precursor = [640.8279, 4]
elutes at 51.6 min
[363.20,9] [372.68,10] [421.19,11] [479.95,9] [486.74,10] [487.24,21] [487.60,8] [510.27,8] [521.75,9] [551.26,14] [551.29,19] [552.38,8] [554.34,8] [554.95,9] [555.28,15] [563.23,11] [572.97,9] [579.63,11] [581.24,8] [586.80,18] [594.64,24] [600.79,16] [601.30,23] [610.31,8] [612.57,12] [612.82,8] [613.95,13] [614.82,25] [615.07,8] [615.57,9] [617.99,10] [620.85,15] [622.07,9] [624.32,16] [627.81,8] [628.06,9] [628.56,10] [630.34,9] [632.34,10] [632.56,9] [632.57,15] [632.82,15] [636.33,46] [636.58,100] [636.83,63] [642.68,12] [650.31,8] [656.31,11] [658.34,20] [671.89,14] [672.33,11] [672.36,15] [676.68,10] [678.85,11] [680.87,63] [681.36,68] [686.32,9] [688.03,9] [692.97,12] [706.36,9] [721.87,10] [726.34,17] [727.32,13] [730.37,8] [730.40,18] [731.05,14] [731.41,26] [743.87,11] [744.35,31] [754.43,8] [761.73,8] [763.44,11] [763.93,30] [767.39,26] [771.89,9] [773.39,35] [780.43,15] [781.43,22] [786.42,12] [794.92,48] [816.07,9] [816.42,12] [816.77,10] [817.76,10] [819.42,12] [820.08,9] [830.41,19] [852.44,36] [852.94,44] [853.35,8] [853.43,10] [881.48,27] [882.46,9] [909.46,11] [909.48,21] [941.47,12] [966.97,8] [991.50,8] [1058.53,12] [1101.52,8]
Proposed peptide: NKEEKDLDEVLQTHTVFSNVSK
Estimated confidence: uncertain
Other possibilities: NKEEKDIDEVLQTHTVFSNVSK, uncertain
Assigned peaks under the best match:
y6: 681.36
y7: 780.43
y8: 881.48
y11++: 624.32
y12++: 680.87
y13++: 730.40
y14++: 794.92
y15++: 852.44
y19+++: 730.37
y20+++: 773.39
b6: 744.35
b6++: 372.68
b8++: 486.74
b9: 1101.52
b9++: 551.26
b10++: 600.79
b13++: 771.89
y10-H2O++: 551.29
y12-NH3++: 672.36
y14-NH3++: 786.42
b6-H2O: 726.34
b6-NH3: 727.32
p-H2O++++: 636.33
p-NH3++++: 636.58
b10++ isotope: 601.30
p-NH3++++ isotope: 636.83
y15++ isotope: 852.94

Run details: Source species: Adineta vaga. The sample: material: whole animal soluble protein extract. The sample was digested using trypsin. Spectrometer: timsTOF Pro.